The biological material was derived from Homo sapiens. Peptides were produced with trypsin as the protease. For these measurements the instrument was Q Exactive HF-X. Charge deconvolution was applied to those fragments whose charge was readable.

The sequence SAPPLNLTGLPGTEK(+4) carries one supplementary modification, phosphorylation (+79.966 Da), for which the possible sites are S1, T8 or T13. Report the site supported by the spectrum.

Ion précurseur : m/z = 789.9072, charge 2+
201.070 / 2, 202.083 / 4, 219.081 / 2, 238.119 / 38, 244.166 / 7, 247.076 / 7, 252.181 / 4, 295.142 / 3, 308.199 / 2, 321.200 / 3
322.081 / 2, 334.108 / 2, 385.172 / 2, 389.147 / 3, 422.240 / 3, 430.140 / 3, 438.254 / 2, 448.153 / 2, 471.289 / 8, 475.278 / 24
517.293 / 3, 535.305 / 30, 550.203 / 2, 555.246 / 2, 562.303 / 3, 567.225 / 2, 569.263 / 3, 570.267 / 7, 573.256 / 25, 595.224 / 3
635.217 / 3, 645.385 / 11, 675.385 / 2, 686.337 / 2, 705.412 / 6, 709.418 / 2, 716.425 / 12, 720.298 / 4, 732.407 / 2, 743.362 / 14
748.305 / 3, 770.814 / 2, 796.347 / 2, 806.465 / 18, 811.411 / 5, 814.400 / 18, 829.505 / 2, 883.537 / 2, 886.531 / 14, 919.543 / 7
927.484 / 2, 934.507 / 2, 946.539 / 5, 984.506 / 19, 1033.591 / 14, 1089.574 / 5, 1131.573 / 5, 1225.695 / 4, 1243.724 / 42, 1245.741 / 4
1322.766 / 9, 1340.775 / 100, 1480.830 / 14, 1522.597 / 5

The modification resides on S1; written in full, S(ph)APPLNLTGLPGTEK(+4). Modification at S1 explains y8 at 806.465, y12 at 1243.724 and y13 at 1340.775; modification at T8 does not. Compatible with y5 at 535.305, y12 at 1243.724 and y13 at 1340.775: S1. Not compatible: T13.

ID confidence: confident
Explained peaks: y4 = 438.254, y5 = 535.305, y7 = 705.412, y8 = 806.465, y9 = 919.543, y10 = 1033.591, y10++ = 517.293, y12 = 1243.724, y13 = 1340.775, y13-H2O = 1322.766, b3-H3PO4 = 238.119, b6-H3PO4 = 562.303, b7-H3PO4 = 675.385, b10-H3PO4 = 946.539, PPL internal = 308.199, PGTE internal = 385.172, PPLN internal = 422.240